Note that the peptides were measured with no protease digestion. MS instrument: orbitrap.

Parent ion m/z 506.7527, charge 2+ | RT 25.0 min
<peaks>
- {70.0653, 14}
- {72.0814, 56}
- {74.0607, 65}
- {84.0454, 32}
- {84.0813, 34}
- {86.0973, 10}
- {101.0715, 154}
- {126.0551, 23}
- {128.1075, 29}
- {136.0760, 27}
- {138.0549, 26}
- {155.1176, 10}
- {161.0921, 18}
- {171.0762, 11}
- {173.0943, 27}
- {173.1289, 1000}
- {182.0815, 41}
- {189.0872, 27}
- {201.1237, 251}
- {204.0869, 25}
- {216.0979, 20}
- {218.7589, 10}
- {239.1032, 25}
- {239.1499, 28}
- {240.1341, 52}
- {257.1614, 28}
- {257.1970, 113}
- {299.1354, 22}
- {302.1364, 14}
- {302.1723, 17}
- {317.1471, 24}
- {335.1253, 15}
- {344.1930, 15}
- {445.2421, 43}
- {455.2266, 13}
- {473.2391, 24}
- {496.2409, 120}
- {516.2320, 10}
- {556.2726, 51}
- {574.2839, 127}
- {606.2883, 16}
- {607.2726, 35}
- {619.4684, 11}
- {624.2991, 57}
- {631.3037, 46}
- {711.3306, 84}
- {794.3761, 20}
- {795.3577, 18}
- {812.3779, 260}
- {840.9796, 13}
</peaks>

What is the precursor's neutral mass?
1011.491 Da. Working: subtract the proton mass 1.00728 from the m/z, then multiply by 2.

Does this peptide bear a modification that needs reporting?
The answer is no.

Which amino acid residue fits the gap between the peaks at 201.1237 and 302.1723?
The interval measures 101.0486 and matches threonine (T), residue mass 101.0477.

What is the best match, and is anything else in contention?
TVTSQKEGY - confident

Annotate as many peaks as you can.
72.0814: imm V, 74.0607: a1, 84.0454: imm E-H2O, 84.0813: imm K-NH3, 101.0715: imm Q, 136.0760: imm Y, 161.0921: internal-TS-CO, 171.0762: internal-TS-H2O, 173.1289: a2, 182.0815: y1, 189.0872: internal-TS, 201.1237: b2, 216.0979: internal-SQ, 239.1032: y2, 257.1614: internal-QK, 299.1354: internal-TSQ-H2O, 302.1723: b3, 317.1471: internal-TSQ, 344.1930: internal-SQK, 445.2421: internal-TSQK, 473.2391: internal-SQKE, 496.2409: y4, 606.2883: y5-H2O, 607.2726: y5-NH3, 624.2991: y5, 711.3306: y6, 794.3761: y7-H2O, 795.3577: y7-NH3, 812.3779: y7